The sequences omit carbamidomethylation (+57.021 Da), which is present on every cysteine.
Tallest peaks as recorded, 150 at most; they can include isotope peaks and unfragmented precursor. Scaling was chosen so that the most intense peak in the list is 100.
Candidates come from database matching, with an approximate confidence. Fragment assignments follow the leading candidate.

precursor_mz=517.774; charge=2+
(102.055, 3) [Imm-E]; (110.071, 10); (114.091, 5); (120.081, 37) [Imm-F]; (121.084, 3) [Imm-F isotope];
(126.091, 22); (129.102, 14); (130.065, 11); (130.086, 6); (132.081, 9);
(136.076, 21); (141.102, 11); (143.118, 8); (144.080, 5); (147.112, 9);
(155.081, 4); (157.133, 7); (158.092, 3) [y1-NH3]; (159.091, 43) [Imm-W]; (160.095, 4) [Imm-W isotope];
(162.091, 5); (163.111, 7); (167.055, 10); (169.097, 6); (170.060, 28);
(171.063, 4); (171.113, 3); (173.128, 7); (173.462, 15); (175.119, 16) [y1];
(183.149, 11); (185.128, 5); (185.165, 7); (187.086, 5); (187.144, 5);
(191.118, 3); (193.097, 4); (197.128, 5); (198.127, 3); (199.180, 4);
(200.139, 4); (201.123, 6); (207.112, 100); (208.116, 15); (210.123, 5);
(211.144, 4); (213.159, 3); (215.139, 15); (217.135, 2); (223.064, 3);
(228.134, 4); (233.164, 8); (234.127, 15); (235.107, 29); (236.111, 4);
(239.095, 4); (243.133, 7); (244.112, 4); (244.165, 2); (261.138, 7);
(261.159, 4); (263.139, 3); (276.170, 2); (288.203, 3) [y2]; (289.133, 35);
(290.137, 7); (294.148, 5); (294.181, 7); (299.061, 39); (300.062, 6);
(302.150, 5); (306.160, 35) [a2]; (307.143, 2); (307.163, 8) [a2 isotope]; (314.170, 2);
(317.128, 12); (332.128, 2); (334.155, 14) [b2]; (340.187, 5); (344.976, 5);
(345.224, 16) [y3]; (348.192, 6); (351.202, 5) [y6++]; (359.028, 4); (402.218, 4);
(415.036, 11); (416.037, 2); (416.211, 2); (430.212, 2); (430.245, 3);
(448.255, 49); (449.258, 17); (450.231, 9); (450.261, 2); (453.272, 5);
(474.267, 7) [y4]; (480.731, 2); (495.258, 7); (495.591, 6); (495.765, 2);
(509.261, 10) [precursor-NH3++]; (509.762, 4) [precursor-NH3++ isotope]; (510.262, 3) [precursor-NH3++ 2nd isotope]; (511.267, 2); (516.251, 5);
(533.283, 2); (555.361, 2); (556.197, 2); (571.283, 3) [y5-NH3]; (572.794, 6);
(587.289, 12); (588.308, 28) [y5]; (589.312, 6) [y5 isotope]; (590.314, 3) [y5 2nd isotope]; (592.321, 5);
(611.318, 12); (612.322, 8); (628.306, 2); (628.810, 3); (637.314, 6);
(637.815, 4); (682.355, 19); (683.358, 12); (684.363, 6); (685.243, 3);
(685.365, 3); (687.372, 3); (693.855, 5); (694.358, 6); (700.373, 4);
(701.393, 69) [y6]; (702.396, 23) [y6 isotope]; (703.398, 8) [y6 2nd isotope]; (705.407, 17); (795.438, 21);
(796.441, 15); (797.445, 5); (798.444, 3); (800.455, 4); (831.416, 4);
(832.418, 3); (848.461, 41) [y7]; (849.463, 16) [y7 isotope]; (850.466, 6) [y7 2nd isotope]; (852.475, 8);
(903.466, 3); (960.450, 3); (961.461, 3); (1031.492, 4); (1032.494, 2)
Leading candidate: WFLNEGIR (confidence 50%); WFLNEGLR (confidence 50%)
Leucine and isoleucine cannot be told apart here.
Measured neutral mass: 1033.533 Da

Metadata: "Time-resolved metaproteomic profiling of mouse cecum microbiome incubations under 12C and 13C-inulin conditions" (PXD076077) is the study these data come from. Protein cleavage by trypsin. The instrument was Orbitrap Fusion, and the fragmentation method was HCD.